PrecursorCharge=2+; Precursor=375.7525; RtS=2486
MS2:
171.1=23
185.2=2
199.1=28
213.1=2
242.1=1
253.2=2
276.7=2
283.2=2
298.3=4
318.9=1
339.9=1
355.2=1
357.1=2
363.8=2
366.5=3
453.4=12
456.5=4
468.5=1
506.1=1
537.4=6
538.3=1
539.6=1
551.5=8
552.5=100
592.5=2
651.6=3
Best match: VVVGIAGK(+8) (0.99)
PTMs: a heavy SILAC label on K8
Monoisotopic mass: 749.4891 Da
Bonds covered: 4 of 7
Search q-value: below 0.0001
Protein match: Mannitol-specific phosphotransferase enzyme IIA component (mtlF, P0A0D7)
Protein's organism: Staphylococcus aureus
Residues whose order the peaks leave open: G4-I5, A6-K8
Peak identities: y3 283.2; y5 453.4; y6 552.5; y7 651.6; b2 199.1; b3 298.3; a2 171.1

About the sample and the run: Sample organism: Staphylococcus aureus subsp. aureus str. Newman. Enzyme used for proteolysis: trypsin. Fragmentation: CID. MS2 resolution: low (0.5 m/z tolerance).